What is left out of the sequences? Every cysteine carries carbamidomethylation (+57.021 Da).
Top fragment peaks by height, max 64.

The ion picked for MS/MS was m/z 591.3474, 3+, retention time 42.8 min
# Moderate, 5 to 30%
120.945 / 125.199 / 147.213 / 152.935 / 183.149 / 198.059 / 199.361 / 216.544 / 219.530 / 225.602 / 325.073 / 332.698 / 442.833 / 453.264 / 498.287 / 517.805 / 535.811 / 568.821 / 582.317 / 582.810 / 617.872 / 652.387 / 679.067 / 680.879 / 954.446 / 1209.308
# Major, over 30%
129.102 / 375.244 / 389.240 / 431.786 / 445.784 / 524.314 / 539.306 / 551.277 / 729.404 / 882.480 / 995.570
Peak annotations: 332.698 (b5^2), 389.240 (b6^2), 445.784 (b7^2), 498.287 (y8^2), 539.306 (y4), 652.387 (y5), 882.480 (y7), 995.570 (y8)
Leading candidate: RKLEHLITELVHQR (confidence 0.90)
Mods: none
Chemical formula: C78H134N26O21
Precursor error: -0.7 ppm
Matched intensity: 33%
Bond coverage: 5 of 13
Protein: Cytoplasmic dynein 1 heavy chain 1 (DYNC1H1, Q14204)
Protein positions: 1806-1819
Species: Homo sapiens
Order not fixed by the main ion series: R1-H5, T8-E9, V11-R14

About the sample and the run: This sample is of Homo sapiens origin. The sample: run type: fraction series; material: purified dynactin complex from brain; treatment: BS3 crosslinking; dose: 1.5 mM BS3; time: 2 hours crosslinking at 4 °C; extract: strong cation exchange crosslink enrichment; fraction: SCX fractions 22-23. Proteolytic enzyme: trypsin. The data come from Orbitrap Fusion Lumos.